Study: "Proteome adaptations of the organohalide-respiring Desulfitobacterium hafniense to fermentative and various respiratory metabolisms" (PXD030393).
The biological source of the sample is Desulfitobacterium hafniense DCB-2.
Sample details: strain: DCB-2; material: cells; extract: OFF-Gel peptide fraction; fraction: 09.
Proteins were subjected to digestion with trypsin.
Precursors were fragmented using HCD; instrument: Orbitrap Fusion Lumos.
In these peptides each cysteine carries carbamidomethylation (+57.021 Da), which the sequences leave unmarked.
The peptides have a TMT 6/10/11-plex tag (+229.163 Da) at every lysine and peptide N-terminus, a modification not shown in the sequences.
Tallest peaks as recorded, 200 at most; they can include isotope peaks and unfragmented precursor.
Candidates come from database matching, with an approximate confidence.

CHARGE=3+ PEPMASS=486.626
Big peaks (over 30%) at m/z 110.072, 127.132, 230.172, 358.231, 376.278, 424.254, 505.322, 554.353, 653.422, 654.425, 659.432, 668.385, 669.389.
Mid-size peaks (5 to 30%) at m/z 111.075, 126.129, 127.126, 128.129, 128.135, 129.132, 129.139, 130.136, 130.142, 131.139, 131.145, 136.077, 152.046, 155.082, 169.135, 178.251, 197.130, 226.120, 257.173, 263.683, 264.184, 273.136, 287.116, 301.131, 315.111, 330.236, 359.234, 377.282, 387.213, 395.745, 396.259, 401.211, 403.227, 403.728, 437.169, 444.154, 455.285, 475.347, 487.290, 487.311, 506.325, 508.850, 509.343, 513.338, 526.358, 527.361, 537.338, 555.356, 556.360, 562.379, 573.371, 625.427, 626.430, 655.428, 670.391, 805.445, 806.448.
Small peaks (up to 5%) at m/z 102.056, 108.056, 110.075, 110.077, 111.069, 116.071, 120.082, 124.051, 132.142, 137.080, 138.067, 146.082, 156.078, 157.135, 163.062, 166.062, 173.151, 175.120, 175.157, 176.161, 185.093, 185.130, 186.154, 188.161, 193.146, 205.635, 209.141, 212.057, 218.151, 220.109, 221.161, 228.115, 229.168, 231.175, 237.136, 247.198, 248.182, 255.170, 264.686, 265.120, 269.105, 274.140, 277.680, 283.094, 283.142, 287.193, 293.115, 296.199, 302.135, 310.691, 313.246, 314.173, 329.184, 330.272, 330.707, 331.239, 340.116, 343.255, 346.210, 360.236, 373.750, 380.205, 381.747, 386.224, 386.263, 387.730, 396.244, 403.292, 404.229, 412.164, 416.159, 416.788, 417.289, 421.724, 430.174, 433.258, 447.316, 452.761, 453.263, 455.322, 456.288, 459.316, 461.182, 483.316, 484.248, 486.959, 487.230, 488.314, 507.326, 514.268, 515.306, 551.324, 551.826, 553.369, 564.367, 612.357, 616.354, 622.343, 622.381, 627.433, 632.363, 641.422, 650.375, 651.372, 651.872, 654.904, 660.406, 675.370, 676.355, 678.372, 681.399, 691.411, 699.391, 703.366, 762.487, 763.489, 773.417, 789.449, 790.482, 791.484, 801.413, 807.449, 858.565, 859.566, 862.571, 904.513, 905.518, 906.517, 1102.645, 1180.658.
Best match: QPVVHYEK
ID confidence: 99%
PTMs: only the fixed ones
Calculated mass: 1456.8444 Da
Cleavages seen: 7 of 7
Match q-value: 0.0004
Source protein: Ectoine/hydroxyectoine ABC transporter, ATP-binding protein (Dhaf_0749, B8FW27)
Protein positions: 28-35
Measured neutral mass: 1456.856 Da
Assigned peaks: 110.072 is Imm-H, 358.231 is b1, 230.172 is tag ion, 668.385 is y3, 554.353 is b3, 653.422 is b4, 376.278 is y1, 505.322 is y2, 127.132 is reporter ion, 669.389 is y3 M+1, 654.425 is b4 M+1, 555.356 is b3 M+1, 128.129 is reporter ion, 129.132 is reporter ion, 131.139 is reporter ion, 126.129 is reporter ion, 129.139 is reporter ion, 127.126 is reporter ion, 359.234 is b1 M+1, 130.136 is reporter ion, 506.325 is y2 M+1, 136.077 is Imm-Y, 526.358 is a3, 130.142 is reporter ion, 128.135 is reporter ion, 131.145 is reporter ion, 487.311 is y2-H2O, 625.427 is a4, 805.445 is y4, 455.285 is b2, 806.448 is y4 M+1, 403.227 is y4++, 330.236 is a1, 670.391 is y3 M+2, 403.728 is y4++ M+1, 273.136 is HY-CO internal, 527.361 is a3 M+1, 377.282 is y1 M+1, 626.430 is a4 M+1, 655.428 is b4 M+2, 301.131 is HY internal, 169.135 is PV-CO internal, 395.745 is b5++, 197.130 is PV internal, 556.360 is b3 M+2, 456.288 is b2 M+1, 231.175 is tag ion M+1, 904.513 is y5, 237.136 is VH internal, 650.375 is y3-H2O, 790.482 is b5, 396.244 is b5++ M+1, 209.141 is VH-CO internal, 807.449 is y4 M+2, 905.518 is y5 M+1, 791.484 is b5 M+1, 507.326 is y2 M+2, 412.164 is HYE-H2O internal, 265.120 is YE-CO internal, 331.239 is a1 M+1, 404.229 is y4++ M+2, 296.199 is PVV internal, 627.433 is a4 M+2, 302.135 is HY internal M+1, 274.140 is HY-CO internal M+1, 360.236 is b1 M+2, 651.372 is y3-H2O M+1, 906.517 is y5 M+2, 488.314 is y2-H2O M+1, 433.258 is PVVH internal, 762.487 is a5, 293.115 is YE internal, 453.263 is y5++ M+1, 452.761 is y5++, 137.080 is Imm-Y M+1, 132.142 is reporter ion M+1, 102.056 is Imm-E, 430.174 is HYE internal